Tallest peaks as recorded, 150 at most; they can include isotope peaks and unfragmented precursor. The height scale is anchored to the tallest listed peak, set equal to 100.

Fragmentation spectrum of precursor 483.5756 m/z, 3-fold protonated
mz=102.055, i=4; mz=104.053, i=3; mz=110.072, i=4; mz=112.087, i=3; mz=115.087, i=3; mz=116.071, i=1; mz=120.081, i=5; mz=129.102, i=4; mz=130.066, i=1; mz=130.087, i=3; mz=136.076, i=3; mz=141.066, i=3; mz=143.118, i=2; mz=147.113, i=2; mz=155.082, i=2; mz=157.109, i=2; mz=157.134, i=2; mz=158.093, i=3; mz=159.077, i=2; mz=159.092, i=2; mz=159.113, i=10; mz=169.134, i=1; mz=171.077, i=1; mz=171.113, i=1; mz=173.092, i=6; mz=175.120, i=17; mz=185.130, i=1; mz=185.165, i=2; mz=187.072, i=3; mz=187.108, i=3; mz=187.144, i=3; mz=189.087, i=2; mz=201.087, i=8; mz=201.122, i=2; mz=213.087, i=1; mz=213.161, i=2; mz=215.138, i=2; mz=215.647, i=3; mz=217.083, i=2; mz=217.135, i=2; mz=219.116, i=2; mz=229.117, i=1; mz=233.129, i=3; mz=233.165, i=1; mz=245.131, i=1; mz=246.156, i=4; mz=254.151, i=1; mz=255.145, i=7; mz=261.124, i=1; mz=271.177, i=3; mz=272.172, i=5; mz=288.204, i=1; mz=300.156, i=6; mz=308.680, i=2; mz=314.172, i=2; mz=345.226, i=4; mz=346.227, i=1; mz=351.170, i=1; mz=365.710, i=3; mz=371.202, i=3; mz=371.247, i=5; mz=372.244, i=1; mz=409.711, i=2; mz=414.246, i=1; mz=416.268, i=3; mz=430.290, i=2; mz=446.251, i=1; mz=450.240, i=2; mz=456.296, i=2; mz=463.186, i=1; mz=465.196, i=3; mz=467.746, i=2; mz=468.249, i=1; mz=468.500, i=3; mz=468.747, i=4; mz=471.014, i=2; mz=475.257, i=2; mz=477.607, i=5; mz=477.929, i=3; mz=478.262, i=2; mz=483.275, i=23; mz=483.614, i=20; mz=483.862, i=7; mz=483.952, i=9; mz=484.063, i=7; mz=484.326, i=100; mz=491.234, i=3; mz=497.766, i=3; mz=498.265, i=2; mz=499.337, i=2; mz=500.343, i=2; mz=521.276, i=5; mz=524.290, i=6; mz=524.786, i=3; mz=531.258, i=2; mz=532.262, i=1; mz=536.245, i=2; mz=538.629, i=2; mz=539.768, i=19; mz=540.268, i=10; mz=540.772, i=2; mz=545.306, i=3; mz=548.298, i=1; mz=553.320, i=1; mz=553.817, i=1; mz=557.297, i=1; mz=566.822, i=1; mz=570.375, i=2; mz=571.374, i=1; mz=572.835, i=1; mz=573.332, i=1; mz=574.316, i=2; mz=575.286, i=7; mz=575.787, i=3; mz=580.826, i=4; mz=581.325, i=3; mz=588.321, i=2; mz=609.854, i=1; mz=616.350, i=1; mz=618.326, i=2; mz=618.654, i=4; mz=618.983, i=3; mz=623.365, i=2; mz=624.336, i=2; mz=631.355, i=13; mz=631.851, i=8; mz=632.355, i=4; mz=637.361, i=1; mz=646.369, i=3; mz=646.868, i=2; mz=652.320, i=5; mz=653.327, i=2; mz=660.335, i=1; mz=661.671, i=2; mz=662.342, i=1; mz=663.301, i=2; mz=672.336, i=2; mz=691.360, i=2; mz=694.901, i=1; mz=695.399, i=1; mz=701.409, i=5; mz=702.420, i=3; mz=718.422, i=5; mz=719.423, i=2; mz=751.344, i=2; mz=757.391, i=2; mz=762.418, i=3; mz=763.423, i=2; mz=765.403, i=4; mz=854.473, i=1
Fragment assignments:
ion	m/z
y(9)++	539.768
y(1)	175.120
y(9)++ isotope	540.268
y(10)++	575.286
b(3)	300.156
immonium Y	136.076
int DVR	371.202
y(3)++	215.647
y(1)-NH3	158.093
immonium R-NH3	112.087
b(2)	187.072
y(10)++ isotope	575.787
y(8)++	491.234
y(5)++	308.680
y(9)++ 2nd isotope	540.772
y(3)	430.290
a(2)	159.077
y(9)-NH3++	531.258
b(5)-H2O	450.240
y(1)-H2O	157.109
y(7)++	409.711
y(5)	616.350
int PYSD	463.186
Best candidate: ADLAPYSDADVRR (confidence 99%)
Mods: none
Chemical formula: C61H97N19O22
Calculated monoisotopic mass: 1447.7056 Da
Source protein: Acyl-CoA dehydrogenase (FRAAL4883, Q0RG65)
Organism: Frankia alni

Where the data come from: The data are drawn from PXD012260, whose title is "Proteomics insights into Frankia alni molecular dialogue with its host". This one is from Frankia alni ACN14a. The sample: strain: ACN14a. Protease used: trypsin. Mass spectrometer used: Q Exactive.